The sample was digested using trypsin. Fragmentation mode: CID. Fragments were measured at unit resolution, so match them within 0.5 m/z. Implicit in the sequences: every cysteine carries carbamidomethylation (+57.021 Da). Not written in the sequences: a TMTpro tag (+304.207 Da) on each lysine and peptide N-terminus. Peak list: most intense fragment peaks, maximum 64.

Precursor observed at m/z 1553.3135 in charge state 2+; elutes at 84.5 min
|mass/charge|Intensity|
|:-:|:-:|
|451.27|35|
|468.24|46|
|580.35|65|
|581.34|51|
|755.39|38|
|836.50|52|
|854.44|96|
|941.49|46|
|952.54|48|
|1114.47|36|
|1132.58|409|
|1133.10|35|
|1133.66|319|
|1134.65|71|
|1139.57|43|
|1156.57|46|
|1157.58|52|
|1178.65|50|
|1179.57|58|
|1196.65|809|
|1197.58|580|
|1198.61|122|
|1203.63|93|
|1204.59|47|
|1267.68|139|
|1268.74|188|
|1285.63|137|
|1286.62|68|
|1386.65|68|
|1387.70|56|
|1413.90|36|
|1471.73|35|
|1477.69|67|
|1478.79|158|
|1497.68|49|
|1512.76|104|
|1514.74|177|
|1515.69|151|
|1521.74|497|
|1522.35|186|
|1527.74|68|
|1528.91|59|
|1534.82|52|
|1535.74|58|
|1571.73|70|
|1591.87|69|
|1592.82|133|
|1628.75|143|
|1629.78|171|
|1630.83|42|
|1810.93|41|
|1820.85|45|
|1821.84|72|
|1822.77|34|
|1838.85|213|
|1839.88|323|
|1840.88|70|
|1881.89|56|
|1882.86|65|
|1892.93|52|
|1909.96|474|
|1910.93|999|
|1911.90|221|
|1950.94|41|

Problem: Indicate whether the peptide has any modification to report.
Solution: Yes, the following: oxidation on M18.

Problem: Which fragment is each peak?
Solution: {"y1": 451.27, "b1": 468.24, "y2": 580.35, "b2": 581.34, "b4": 755.39, "b5-H2O": 836.50, "b5": 854.44, "b6": 941.49, "y6": 952.54, "b8-NH3": 1139.57, "b8": 1156.57, "y8-H2O": 1178.65, "y8-NH3": 1179.57, "y8": 1196.65, "y8 13C": 1197.58, "y9": 1267.68, "b9-NH3": 1268.74, "b9": 1285.63, "b9 13C": 1286.62, "b10": 1386.65, "b10 13C": 1387.70, "y11": 1477.69, "b11-NH3": 1497.68, "b11": 1514.74, "b11 13C": 1515.69, "y12": 1534.82, "y12 13C": 1535.74, "b12": 1571.73, "y13": 1591.87, "b13": 1628.75, "b13 13C": 1629.78, "a15": 1810.93, "b15-NH3": 1821.84, "b15-NH3 13C": 1822.77, "b15": 1838.85, "a16": 1881.89, "b16-NH3": 1892.93, "b16": 1909.96}

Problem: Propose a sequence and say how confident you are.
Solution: YLSSVSSQETQGGPLAPM[Oxidation]TGTIEK
Estimated confidence: 99%

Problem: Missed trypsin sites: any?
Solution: No.

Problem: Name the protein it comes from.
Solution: Methylcrotonoyl-CoA carboxylase subunit alpha, mitochondrial (MCCC1, Q96RQ3), residues 636 to 659.